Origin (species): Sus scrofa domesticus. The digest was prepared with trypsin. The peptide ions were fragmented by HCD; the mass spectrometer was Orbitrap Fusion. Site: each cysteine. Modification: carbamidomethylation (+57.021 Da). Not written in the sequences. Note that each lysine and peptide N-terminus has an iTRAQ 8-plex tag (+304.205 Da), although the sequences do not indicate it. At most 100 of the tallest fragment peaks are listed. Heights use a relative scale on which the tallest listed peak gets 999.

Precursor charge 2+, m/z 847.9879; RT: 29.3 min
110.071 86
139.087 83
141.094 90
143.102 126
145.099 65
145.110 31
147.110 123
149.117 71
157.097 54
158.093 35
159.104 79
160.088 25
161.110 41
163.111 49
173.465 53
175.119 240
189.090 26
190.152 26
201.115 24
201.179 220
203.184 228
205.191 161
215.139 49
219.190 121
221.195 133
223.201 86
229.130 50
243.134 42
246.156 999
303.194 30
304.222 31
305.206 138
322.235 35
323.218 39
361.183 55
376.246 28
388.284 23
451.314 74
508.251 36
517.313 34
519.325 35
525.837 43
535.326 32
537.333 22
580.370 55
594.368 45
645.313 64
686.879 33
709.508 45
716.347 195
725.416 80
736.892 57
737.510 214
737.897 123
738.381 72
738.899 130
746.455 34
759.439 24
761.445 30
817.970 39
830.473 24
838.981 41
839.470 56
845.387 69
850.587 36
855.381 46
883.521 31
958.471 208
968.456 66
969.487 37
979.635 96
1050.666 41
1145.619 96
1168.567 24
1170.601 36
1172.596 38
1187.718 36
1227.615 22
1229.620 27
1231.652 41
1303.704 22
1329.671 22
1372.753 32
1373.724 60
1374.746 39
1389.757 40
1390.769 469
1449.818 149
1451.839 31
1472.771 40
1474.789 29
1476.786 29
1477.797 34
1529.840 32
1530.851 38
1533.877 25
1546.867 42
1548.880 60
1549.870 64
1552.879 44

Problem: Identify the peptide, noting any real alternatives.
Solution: KIEAHFDAR (confident)

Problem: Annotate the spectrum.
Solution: 110.071 (immonium H), 158.093 (y1-NH3), 175.119 (y1), 229.130 (y2-NH3), 246.156 (y2), 361.183 (y3), 508.251 (y4), 525.837 (b4 2+), 594.368 (b5 2+), 645.313 (y5), 709.508 (a1), 716.347 (y6), 725.416 (b7 2+), 737.510 (b1), 838.981 (p-H2O 2+), 839.470 (p-NH3 2+), 845.387 (y7), 850.587 (b2), 958.471 (y8), 979.635 (b3), 1050.666 (b4), 1187.718 (b5), 1449.818 (b7)

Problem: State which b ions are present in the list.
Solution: b1, b2, b3, b4, b5 and b7.